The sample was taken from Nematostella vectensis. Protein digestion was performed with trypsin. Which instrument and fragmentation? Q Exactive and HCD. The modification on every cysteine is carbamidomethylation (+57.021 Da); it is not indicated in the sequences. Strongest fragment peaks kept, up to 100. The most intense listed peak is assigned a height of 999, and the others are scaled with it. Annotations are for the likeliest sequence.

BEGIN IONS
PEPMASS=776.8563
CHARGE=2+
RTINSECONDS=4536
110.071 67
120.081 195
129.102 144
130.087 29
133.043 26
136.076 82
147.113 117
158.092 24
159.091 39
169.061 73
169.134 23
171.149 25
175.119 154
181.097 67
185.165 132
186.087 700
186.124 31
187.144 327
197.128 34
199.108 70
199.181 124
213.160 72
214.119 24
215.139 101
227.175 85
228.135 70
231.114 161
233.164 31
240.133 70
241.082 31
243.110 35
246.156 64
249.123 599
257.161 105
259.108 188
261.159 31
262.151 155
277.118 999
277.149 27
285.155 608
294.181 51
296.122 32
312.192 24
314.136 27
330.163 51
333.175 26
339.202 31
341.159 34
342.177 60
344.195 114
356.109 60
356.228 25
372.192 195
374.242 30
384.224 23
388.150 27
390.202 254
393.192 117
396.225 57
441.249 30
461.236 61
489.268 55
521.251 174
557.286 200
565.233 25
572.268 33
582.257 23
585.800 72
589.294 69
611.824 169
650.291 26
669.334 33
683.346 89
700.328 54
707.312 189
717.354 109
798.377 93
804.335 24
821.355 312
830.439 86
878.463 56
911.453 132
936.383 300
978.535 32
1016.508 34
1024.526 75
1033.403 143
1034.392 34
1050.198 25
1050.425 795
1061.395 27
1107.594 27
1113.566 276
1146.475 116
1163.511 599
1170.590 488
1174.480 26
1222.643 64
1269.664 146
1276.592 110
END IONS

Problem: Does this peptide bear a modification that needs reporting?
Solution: No, none.

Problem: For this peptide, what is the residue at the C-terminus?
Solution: Arginine, i.e. R.

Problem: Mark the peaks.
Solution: 175.119 is y1+ +R | 262.151 is y2+ +S | 393.192 is y3+ +M | 521.251 is y4+ +Q | 650.291 is y5+ +E | 707.312 is y6+ +G | 821.355 is y7+ +N | 936.383 is y8+ +D | 1050.425 is y9+ +N | 1163.511 is y10+ +L | 582.257 is y10++ | 1276.592 is y11+ +I | 277.118 is b2+ +EF | 390.202 is b3+ +I | 158.092 is y1-NH3+ | 804.335 is y7-NH3+ | 1033.403 is y9-NH3+ | 1146.475 is y10-NH3+ | 259.108 is b2-H2O+ | 372.192 is b3-H2O+ | 249.123 is a2+ | 199.181 is int. IL-CO | 227.175 is int. IL | 228.135 is int. LN | 233.164 is int. FI-CO | 261.159 is int. FI | 374.242 is int. FIL | 120.081 is imm. F

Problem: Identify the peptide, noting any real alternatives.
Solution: EFILNDNGEQMSR (0.99)
Probably mixed in: ANVVGPWIQQQGEK/2 at m/z 777.41, with 147.113 is y1+ | 186.087 is b2+ | 285.155 is b3+ | 333.175 is y3+ | 384.224 is b4+ | 441.249 is b5+ | 461.236 is y4+ | 589.294 is y5+ | 717.354 is y6+ | 830.439 is y7+ | 1016.508 is y8+ | 1113.566 is y9+ | 1170.590 is y10+ | 1269.664 is y11+